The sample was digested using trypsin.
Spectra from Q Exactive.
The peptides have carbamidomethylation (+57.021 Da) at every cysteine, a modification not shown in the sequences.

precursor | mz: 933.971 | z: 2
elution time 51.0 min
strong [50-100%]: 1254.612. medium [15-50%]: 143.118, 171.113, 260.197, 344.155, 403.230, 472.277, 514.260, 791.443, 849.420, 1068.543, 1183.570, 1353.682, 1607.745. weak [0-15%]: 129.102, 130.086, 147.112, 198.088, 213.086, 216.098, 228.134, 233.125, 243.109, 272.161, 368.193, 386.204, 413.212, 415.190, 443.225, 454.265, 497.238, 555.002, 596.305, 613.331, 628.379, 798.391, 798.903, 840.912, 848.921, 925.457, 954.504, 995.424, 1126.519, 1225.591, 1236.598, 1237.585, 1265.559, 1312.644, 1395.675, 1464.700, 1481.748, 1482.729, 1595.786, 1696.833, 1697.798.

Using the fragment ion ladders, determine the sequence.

The precursor ion at m/z 933.971 carries charge 2+, so its neutral mass is 1865.927 Da.

y-ion ladder, read starting at the C-terminus, from H2O plus a proton (19.018):
y1 147.112: +128.094 = K
y2 260.197: +113.085 = L/I
y4 472.277: +212.080 = a gap that may be D + P (this step gives no order)
y5 628.379: +156.102 = R
y6 791.443: +163.064 = Y
y7 954.504: +163.061 = Y
y8 1068.543: +114.039 = N
y9 1183.570: +115.027 = D
y10 1254.612: +71.042 = A
y11 1353.682: +99.070 = V
y12 1481.748: +128.066 = Q
y13 1595.786: +114.038 = N
y14 1696.833: +101.047 = T
Gap between the last y ion and the whole peptide (MH+): 170.10 = a gap that may be A + V, or G + L/I (this step gives no order)

Start at 1.007 (a proton) and follow the b series from the N-terminus:
b2 171.113: +170.106 = a gap that may be A + V, or G + L/I (this step gives no order)
b3 272.161: +101.048 = T
b4 386.204: +114.043 = N
b5 514.260: +128.056 = Q
b6 613.331: +99.071 = V
b? 1395.675: +782.344 = an unread stretch
b? 1607.745: +212.070 = a gap that may be D + P (this step gives no order)
From the last b ion to the whole peptide (MH+ - H2O): 241.18 = a gap that may be K + L/I (this step gives no order)

Sequence with mass gaps: [170.106 Da]TNQVADNYYR[212.070 Da]LK. Mass does not tell L from I, so L stands for either.

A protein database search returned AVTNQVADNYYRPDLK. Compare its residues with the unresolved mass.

170.106: AV, 170.106 by calculation
212.070: PD, 212.080 by calculation
Whole peptide: calculated 1865.927 Da, measured 1865.927.

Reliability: firm, 99%
Explained peaks:
129.10  y1-H2O
130.09  y1-NH3
143.12  a2
147.11  y1
171.11  b2
198.09  internal-TN-H2O
213.09  internal-PD
216.10  internal-TN
228.13  internal-QV
243.11  internal-NQ
260.20  y2
272.16  b3
344.16  internal-TNQ
368.19  b4-H2O
386.20  b4
413.21  internal-NQVA
443.23  internal-VTNQ
454.27  y4-H2O
472.28  y4
497.24  b5-NH3
514.26  b5
596.31  b6-NH3
613.33  b6
628.38  y5
791.44  y6
798.39  y13++
848.92  y14++
849.42  y14++ 13C
925.46  precursor-NH3++
954.50  y7
1068.54  y8
1183.57  y9
1236.60  y10-H2O
1237.59  y10-NH3
1254.61  y10
1353.68  y11
1395.68  b12
1464.70  y12-NH3
1481.75  y12
1595.79  y13
1607.75  b14
1696.83  y14